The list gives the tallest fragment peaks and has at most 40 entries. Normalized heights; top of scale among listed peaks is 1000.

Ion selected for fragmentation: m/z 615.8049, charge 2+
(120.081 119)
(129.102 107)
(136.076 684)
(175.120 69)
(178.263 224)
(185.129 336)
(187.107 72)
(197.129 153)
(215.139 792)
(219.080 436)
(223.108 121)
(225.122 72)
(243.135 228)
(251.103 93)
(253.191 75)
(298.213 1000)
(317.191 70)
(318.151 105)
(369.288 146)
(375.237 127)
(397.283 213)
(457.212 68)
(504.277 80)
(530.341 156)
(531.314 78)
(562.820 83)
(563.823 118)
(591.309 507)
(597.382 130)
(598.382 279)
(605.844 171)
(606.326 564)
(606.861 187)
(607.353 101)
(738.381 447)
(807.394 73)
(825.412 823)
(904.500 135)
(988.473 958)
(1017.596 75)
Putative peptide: EIYSFSESLR
Reliability: 99%
PTMs: none | Calculated mass: 1229.5928 Da | Error: +2.0 ppm | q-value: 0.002 | From protein: X-ray repair cross-complementing protein 5 (XRCC5, P13010) | Location: 223-232 | Observed mass: 1229.595 Da | Order taken from the database: E1-I2, S8-L9
Peaks accounted for: 120.08 (imm(F)), 136.08 (imm(Y)), 175.12 (y1+), 215.14 (a2+), 223.11 (YS-CO internal), 225.12 (b2-H2O+), 243.14 (b2+), 251.10 (YS internal), 375.24 (y3+), 504.28 (y4+), 591.31 (y5+), 738.38 (y6+), 807.39 (y7-H2O+), 825.41 (y7+), 988.47 (y8+)

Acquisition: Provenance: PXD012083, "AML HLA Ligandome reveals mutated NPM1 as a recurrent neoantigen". The biological source of the sample is Homo sapiens. The study profiles HLA class I and class II (HLA-DR) ligandomes of primary acute myeloid leukemia tumor samples and two AML cell lines to look for endogenous neoantigens from recurrent shared mutations such as NPM1. Thirteen patient PBMC samples were each measured three times with complementary acquisition methods on an Orbitrap Elite, and the cell lines were measured on a Fusion Lumos. Recorded for this sample: clinical group: acute myeloid leukemia; extract: HLA-bound peptides (immunoprecipitation). A protease was not used on the sample before the peptides were measured. Method used for fragmentation: HCD.